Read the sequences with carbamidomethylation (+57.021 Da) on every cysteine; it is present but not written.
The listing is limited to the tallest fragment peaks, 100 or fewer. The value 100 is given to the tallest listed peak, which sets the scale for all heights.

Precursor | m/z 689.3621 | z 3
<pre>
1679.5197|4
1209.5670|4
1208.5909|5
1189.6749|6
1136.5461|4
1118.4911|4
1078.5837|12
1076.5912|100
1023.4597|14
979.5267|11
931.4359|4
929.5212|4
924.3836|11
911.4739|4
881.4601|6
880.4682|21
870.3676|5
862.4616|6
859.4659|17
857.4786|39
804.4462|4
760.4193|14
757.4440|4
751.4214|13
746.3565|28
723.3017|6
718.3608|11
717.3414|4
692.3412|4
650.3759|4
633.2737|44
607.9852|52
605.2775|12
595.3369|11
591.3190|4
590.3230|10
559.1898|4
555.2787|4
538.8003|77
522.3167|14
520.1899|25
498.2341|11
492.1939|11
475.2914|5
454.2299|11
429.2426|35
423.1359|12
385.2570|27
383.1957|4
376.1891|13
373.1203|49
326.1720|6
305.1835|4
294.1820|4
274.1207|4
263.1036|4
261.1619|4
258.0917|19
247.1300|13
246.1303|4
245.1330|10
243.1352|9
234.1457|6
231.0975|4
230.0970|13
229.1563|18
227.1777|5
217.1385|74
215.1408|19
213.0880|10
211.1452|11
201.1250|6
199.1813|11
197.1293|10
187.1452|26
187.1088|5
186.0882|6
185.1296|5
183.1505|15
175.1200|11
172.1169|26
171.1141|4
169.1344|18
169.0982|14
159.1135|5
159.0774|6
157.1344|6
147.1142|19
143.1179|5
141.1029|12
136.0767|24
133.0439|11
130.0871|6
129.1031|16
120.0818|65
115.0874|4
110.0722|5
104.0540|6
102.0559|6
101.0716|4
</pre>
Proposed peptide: MIPCDFLIPVQ[+0.9840]TQHPIR
Certainty: 99%
Chemical formula: C93H148N24O25S2
Calculated mass: 2065.0489 Da
Explained intensity: 50%
Bond coverage: 9 of 16
Neutral mass: 2065.064 Da
Order not shown by the fragments: M1-I2, P3-L7, P9-V10, P15-I16
Assignments:
175.1200 → y(1)
385.2570 → y(3)
522.3167 → y(4)
650.3759 → y(5)
751.4214 → y(6)
880.4682 → y(7)
1076.5912 → y(9)
538.8003 → y(9)++
1189.6749 → y(10)
595.3369 → y(10)++
911.4739 → y(15)++
607.9852 → y(15)+++
245.1330 → b(2)
862.4616 → y(7)-H2O
217.1385 → a(2)
326.1720 → int(PVQ[+0.9840])
373.1203 → int(PCD)
376.1891 → int(DFL)
423.1359 → int(CDF)
520.1899 → int(PCDF)
555.2787 → int(PVQ[+0.9840]TQ)
633.2737 → int(PCDFL)
692.3412 → int(PVQ[+0.9840]TQH)
746.3565 → int(PCDFLI)
101.0716 → Imm-Q
104.0540 → Imm-M
110.0722 → Imm-H
120.0818 → Imm-F
133.0439 → Imm-C(cam)

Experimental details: Sample source (organism): Homo sapiens. Sample conditions: method: Q Exactive, LC-MS/MS. Digested with trypsin. Fragment ions were generated by HCD.